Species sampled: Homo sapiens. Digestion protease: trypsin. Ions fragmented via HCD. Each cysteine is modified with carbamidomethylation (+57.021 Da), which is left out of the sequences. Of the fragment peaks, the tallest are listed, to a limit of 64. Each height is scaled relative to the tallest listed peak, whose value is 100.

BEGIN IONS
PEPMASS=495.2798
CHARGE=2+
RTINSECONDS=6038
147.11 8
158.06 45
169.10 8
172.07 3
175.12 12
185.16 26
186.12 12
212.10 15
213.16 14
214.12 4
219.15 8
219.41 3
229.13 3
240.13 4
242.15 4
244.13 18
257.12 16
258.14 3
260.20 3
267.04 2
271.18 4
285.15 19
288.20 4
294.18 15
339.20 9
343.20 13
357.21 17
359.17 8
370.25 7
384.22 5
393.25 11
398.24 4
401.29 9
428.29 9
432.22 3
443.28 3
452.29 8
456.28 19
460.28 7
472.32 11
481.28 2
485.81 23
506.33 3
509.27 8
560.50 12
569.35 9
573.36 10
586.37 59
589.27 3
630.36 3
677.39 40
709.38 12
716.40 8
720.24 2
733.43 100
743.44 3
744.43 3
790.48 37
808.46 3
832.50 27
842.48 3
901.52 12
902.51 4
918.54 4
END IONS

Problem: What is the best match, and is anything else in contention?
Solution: (carb)-NVFNALIR (99%)

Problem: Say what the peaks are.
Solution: y6 733.43 | y5 586.37 | b1 158.06 | y7 832.50 | b2 257.12 | y1 175.12 | y4 472.32 | y3 401.29 | y6-NH3 716.40 | y2-NH3 271.18 | y2 288.20 | a2 229.13 | b5 589.27 | internal VFNA 432.22

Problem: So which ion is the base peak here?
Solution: At m/z 733.43: y6, corresponding to the last 6 residues (FNALIR), charge 1+.

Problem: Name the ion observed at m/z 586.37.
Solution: Ion: y5. m/z: 586.37. Corresponds to the last 5 residues (NALIR), charge 1+.